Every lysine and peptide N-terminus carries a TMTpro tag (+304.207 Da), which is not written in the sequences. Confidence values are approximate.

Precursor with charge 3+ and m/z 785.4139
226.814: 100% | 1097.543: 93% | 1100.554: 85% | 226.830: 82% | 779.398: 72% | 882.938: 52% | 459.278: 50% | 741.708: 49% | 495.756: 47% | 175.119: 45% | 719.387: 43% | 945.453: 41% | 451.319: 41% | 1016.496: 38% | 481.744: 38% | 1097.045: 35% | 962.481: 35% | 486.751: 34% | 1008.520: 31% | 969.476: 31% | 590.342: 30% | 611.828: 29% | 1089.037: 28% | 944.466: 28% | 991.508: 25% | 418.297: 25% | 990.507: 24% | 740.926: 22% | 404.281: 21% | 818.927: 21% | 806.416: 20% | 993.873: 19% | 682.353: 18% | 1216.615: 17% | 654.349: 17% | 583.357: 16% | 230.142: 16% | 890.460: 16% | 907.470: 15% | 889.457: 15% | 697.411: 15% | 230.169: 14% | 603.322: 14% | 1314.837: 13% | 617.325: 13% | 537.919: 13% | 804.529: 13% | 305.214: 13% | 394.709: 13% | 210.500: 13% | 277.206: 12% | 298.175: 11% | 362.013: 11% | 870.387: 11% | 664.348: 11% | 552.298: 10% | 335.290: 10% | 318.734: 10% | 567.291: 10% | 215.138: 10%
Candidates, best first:
- IGDESTTITVAPFGSDQRR, probability 0.99
Monoisotopic mass: 2353.2198 Da
Explained intensity: 41%
Bond coverage: 10 of 18
Measured neutral mass: 2353.220 Da
Fragment ions:
175.119,y1
230.142,y3(2+)
305.214,tag ion
418.297,b1
459.278,y3
481.744,y8(2+)
590.342,b3
617.325,y11(2+)
719.387,b4
779.398,p-H2O(3+)
806.416,b5
882.938,y16(2+)
889.457,b6-H2O
890.460,b6-H2O M+1
907.470,b6
944.466,y8-H2O
945.453,y8-NH3
962.481,y8
990.507,b7-H2O
991.508,b7-H2O M+1
1008.520,b7
1016.496,y9-NH3
1216.615,y11-NH3

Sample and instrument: Cleaved with trypsin. Source instrument: Orbitrap Fusion Lumos.